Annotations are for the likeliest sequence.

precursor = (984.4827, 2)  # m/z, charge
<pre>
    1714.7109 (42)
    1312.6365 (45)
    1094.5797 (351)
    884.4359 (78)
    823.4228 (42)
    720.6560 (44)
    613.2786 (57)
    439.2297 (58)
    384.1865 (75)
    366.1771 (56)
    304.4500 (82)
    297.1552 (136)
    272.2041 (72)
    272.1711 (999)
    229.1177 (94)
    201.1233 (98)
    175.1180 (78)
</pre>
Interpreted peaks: 175.1180: y1; 201.1233: a2; 229.1177: b2; 272.1711: y2; 297.1552: internal PAQ; 384.1865: internal PAQS; 613.2786: internal PTELGD; 884.4359: y8; 1094.5797: y10; 1312.6365: y12
Sequence: EVMPAQSMPLPTELGDPR
Chance of being right: 0.90
Intensity explained: 84% | Cleavages seen: 6 of 17 | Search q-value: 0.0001 | Protein: Protein AHNAK2 (AHNAK2, Q8IVF2) | Position in protein: 386-403 | Protein's organism: Homo sapiens | Neutral mass: 1966.951 Da

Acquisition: Sample from Homo sapiens. The digest was prepared with trypsin. MS/MS acquired on Q Exactive HF. Fragment m/z values are singly charged equivalents where a charge could be assigned, and as recorded otherwise.